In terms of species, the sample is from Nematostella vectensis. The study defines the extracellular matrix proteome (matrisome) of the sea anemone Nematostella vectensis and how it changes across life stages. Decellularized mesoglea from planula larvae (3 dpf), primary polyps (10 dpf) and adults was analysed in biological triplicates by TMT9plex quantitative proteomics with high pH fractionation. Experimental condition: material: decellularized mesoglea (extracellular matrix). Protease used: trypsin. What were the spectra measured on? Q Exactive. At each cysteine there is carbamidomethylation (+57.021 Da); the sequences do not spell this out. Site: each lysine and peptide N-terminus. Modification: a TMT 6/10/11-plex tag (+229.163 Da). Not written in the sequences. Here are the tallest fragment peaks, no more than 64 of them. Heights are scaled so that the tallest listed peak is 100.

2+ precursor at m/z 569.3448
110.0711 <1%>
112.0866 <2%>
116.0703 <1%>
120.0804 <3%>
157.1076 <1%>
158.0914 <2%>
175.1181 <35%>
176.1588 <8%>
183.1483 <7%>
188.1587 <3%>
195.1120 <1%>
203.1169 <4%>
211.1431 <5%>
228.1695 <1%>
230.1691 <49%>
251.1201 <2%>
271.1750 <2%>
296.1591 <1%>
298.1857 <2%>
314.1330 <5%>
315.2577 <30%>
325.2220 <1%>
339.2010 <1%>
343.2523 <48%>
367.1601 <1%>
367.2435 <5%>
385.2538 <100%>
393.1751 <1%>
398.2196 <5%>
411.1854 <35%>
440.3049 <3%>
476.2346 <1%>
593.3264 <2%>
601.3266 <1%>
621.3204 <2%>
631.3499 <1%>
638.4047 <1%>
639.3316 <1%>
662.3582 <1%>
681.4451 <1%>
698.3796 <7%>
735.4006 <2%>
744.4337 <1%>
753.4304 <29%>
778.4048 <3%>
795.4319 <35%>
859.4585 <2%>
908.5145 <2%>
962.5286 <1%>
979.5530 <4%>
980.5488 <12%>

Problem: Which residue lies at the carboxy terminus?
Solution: Arginine (R).

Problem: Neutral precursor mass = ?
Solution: 1136.675 Da = 2 × (m/z − 1.00728).

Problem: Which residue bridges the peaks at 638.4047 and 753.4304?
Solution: Subtraction gives 115.0257, which matches the residue mass of aspartate (D) (115.0269).

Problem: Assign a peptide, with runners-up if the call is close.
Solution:
1. LPPTDPIR, confident

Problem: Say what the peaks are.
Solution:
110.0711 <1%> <unknown>
112.0866 <2%> <immonium R-NH3>
116.0703 <1%> <unknown>
120.0804 <3%> <unknown>
157.1076 <1%> <y1-H2O>
158.0914 <2%> <y1-NH3>
175.1181 <35%> <y1>
176.1588 <8%> <unknown>
183.1483 <7%> <int PI-CO>
188.1587 <3%> <unknown>
195.1120 <1%> <int PP>
203.1169 <4%> <unknown>
211.1431 <5%> <int PI>
228.1695 <1%> <unknown>
230.1691 <49%> <whole tag>
251.1201 <2%> <unknown>
271.1750 <2%> <y2-NH3>
296.1591 <1%> <int PPT>
298.1857 <2%> <unknown>
314.1330 <5%> <int PTD>
315.2577 <30%> <a1>
325.2220 <1%> <unknown>
339.2010 <1%> <unknown>
343.2523 <48%> <b1>
367.1601 <1%> <unknown>
367.2435 <5%> <y3-H2O>
385.2538 <100%> <y3>
393.1751 <1%> <unknown>
398.2196 <5%> <y7++>
411.1854 <35%> <int PPTD>
440.3049 <3%> <b2>
476.2346 <1%> <unknown>
593.3264 <2%> <unknown>
601.3266 <1%> <y5>
621.3204 <2%> <int PPTDPI>
631.3499 <1%> <unknown>
638.4047 <1%> <b4>
639.3316 <1%> <unknown>
662.3582 <1%> <unknown>
681.4451 <1%> <unknown>
698.3796 <7%> <y6>
735.4006 <2%> <unknown>
744.4337 <1%> <unknown>
753.4304 <29%> <b5>
778.4048 <3%> <y7-NH3>
795.4319 <35%> <y7>
859.4585 <2%> <unknown>
908.5145 <2%> <unknown>
962.5286 <1%> <unknown>
979.5530 <4%> <unknown>
980.5488 <12%> <unknown>

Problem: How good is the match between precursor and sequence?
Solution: The m/z should be 569.3451 in theory, so the error is -0.5 ppm.

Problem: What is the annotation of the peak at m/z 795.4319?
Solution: The peak at m/z 795.4319 is assigned to y7, which represents the last 7 residues (PPTDPIR), charge 1+.

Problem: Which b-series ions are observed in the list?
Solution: b1, b2, b4 and b5.